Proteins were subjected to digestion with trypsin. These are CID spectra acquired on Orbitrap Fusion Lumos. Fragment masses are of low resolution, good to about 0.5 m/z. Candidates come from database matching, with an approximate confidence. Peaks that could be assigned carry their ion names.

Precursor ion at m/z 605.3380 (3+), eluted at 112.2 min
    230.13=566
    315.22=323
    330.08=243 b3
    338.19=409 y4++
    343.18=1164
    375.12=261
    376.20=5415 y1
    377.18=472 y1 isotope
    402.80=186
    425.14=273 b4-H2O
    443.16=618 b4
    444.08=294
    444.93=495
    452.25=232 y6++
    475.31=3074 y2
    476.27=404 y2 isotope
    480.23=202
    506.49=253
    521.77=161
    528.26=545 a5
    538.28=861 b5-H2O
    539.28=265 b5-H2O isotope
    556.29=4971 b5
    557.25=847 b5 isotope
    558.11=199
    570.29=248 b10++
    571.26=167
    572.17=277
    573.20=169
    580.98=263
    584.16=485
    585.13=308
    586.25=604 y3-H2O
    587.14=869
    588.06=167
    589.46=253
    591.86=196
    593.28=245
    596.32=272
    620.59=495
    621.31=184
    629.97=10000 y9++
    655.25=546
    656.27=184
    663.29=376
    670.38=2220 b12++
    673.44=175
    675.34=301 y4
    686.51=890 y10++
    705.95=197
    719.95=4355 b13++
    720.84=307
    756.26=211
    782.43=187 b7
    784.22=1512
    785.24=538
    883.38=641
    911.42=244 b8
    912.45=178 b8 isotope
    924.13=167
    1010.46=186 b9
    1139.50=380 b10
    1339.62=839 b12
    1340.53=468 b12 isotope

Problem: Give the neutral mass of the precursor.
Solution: 1812.992 Da, calculated as (m/z − 1.00728) × 3.

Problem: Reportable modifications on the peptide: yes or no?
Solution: Yes, the peptide bears a TMT 6/10/11-plex tag on K14.

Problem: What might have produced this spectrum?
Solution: LSELLPEEVEAEVK(tmt) (99%)

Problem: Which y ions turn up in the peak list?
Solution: y1, y2, y4, y6, y9 and y10.

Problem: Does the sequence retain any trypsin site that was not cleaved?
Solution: No missed sites.

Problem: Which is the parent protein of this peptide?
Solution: Nucleolar protein 58 (NOP58, Q9Y2X3), residues 222 to 235.

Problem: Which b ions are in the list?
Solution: b3, b4, b5, b7, b8, b9, b10, b12 and b13.